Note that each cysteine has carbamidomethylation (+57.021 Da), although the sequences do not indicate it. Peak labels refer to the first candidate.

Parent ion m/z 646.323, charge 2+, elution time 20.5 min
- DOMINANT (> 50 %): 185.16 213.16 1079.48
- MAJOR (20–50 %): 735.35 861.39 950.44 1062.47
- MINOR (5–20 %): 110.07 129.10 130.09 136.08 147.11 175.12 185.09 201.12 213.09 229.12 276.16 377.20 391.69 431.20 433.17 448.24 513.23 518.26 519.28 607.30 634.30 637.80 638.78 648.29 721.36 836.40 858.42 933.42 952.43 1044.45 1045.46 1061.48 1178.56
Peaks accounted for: y1-H2O = 129.10, y1-NH3 = 130.09, y1 = 147.11, a2 = 185.16, int VE-CO = 201.12, b2 = 213.16, int VE = 229.12, y2 = 276.16, y3 = 377.20, y4 = 448.24, y5 = 519.28, y6 = 634.30, y7 = 735.35, y8 = 836.40, y9-NH3 = 933.42, y9 = 950.44, y10-H2O = 1061.48, y10 = 1079.48, y11 = 1178.56
Matches:
  IVENTTDAATEK (99%)
PTMs: none; Chemical formula: C53H90N14O23; Calculated mass: 1290.6303 Da; Residues the ladder does not order: none

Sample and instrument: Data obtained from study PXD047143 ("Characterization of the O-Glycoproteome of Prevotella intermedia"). Sample from Prevotella intermedia ATCC 25611 = DSM 20706. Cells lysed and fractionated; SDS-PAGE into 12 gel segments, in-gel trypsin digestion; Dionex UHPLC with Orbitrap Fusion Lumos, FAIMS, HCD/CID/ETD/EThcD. The protein sample was treated with trypsin for digestion. Instrument | Orbitrap Fusion Lumos.